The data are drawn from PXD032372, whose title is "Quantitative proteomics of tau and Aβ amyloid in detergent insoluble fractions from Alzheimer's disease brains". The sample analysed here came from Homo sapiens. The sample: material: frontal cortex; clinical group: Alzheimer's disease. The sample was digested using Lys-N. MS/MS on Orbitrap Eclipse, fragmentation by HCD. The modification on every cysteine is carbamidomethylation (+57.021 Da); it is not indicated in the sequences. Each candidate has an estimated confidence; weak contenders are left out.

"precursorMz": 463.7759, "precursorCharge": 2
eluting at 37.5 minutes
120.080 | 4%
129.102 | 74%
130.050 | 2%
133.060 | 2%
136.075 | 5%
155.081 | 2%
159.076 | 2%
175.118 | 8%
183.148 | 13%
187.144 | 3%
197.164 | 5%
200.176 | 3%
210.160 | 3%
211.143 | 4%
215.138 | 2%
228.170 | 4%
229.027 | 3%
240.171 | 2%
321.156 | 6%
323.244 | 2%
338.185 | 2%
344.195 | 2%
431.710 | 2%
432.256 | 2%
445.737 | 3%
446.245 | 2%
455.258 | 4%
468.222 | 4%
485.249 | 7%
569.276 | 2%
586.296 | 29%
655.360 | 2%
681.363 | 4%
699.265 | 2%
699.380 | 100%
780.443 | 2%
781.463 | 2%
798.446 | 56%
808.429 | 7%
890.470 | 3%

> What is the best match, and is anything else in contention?
KVLTFYR
Probability correct: 99%
Alternative assignments: n/a

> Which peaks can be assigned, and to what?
[(120.080, "imm F"), (136.075, "imm Y"), (175.118, "y1"), (187.144, "int. LT-28"), (200.176, "a2"), (210.160, "b2-18"), (211.143, "b2-17"), (215.138, "int. LT"), (228.170, "b2"), (321.156, "y2-17"), (323.244, "b3-18"), (338.185, "y2"), (455.258, "precursor-17^2"), (468.222, "y3-17"), (485.249, "y3"), (586.296, "y4"), (681.363, "y5-18"), (699.380, "y5"), (780.443, "y6-18"), (798.446, "y6")]

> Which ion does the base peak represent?
It is y5 at m/z 699.380: the last 5 residues (LTFYR), charge 1+.